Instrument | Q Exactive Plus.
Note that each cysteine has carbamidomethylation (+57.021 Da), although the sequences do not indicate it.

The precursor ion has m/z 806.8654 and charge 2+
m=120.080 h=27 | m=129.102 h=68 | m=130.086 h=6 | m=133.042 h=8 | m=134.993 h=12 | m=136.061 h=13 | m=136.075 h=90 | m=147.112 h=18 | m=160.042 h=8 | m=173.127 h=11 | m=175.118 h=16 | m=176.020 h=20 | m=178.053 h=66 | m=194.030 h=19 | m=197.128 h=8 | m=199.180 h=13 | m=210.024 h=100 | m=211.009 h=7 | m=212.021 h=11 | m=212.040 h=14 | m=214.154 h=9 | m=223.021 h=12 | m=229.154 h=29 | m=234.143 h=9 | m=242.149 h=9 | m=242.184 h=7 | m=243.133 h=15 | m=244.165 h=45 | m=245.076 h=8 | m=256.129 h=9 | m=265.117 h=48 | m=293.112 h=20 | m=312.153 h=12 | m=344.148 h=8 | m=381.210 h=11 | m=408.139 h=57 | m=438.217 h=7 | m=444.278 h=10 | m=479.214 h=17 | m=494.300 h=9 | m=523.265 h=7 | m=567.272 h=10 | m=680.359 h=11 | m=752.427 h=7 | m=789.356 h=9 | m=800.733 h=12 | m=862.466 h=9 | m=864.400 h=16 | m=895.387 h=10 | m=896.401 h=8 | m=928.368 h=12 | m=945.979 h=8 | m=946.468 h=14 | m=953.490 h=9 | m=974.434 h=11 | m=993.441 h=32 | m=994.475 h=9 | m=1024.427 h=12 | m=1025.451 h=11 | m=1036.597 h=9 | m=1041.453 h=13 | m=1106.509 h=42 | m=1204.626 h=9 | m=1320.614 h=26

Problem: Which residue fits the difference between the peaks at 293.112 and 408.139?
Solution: Delta = 115.027; match: aspartate (D) (residue mass 115.027).

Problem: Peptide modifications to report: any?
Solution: No reportable modification.

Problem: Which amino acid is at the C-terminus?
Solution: That is lysine (K).

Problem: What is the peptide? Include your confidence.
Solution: YEDVLEECMSLPK (prob. 0.99)

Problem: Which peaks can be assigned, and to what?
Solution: 136.08 = Y immonium, 129.10 = y1-H2O+, 408.14 = b3+, 265.12 = a2+, 244.17 = y2+, 1106.51 = y9+, 993.44 = y8+, 1320.61 = y11+, 293.11 = b2+, 147.11 = y1+, 864.40 = y7+, 444.28 = y4+, 344.15 = int(EDV), 133.04 = C(cam) immonium, 130.09 = y1-NH3+

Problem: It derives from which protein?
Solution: mRNA export factor GLE1 (Gle1, Q8R322), residues 32 to 44.

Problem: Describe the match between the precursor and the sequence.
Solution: The calculated m/z is 806.8653, so the error is +0.1 ppm.

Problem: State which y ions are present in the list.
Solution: y1, y2, y4, y7, y8, y9 and y11.